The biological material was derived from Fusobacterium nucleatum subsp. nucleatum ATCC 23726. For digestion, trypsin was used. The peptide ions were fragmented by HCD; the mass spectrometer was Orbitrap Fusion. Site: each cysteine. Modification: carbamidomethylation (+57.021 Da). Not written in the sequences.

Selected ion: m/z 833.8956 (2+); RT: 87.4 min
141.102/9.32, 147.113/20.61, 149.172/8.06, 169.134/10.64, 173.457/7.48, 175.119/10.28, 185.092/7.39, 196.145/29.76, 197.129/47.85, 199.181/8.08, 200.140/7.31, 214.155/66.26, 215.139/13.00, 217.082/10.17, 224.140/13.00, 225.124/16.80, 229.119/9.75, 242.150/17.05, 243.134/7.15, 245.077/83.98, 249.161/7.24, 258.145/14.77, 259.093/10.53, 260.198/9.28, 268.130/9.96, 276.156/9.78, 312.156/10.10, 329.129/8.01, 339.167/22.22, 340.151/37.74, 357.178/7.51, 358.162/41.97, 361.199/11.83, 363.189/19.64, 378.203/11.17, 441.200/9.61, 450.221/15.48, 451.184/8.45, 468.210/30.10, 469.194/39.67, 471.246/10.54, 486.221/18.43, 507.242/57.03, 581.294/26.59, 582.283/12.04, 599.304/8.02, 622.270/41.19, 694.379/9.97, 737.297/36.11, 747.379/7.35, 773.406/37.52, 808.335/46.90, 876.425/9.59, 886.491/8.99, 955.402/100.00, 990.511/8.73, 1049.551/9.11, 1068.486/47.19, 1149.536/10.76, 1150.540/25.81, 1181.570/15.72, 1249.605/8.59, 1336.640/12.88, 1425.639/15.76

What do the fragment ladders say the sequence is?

The precursor m/z of 833.8956 at charge 2+ translates to a neutral mass of 1665.777 Da.

y ions: C-terminus first, starting mass water plus a proton (19.018):
y1 147.113: +128.095 = K
y2 276.156: +129.043 = E
y3 363.189: +87.033 = S
y4 450.221: +87.032 = S
y5 507.242: +57.021 = G
y6 622.270: +115.028 = D
y7 737.297: +115.027 = D
y8 808.335: +71.038 = A
y9 955.402: +147.067 = F
y10 1068.486: +113.084 = L/I
y11 1181.570: +113.084 = L/I
y13 1425.639: +244.069 = possibly D + E, or M(+15.99) + P
Beyond the last y ion, up to the whole peptide (MH+): 241.14 = possibly L/I + Q

From a start of one proton (1.007), the b ions read from the N-terminal end:
b2 242.150: +241.143 = possibly L/I + Q
b3 357.178: +115.028 = D
b4 486.221: +129.043 = E
b5 599.304: +113.083 = L/I

Putting the steps together: [241.143]DELLFADDGSSEK. This is not a full sequence. Any L could be I.

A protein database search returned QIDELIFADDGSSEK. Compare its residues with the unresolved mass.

241.143 = QI (calculated 241.143)
The peptide's calculated mass is 1665.773 Da.

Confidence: 0.99
Fragment assignments: y1 147.113, y2 276.156, y3 363.189, y4 450.221, y5 507.242, y6 622.270, y7 737.297, y8 808.335, y9 955.402, y10 1068.486, y11 1181.570, y13 1425.639, b2 242.150, b3 357.178, b4 486.221, b5 599.304, y2-18 258.145, b2-18 224.140, b2-17 225.124, b3-18 339.167, b3-17 340.151, b4-18 468.210, b4-17 469.194, b5-18 581.294, b5-17 582.283, b6-18 694.379, a2 214.155, internal-EL-28 215.139, internal-SE 217.082, internal-ID 229.119, internal-EL 243.134, internal-DE 245.077, internal-IDE 358.162, internal-IDEL 471.246
Probable second peptide in the scan: APCSVCIETGVEWR [z=2] - y1 175.119, b3 329.129, y2 361.199, y6 747.379, y7 876.425, y9 1149.536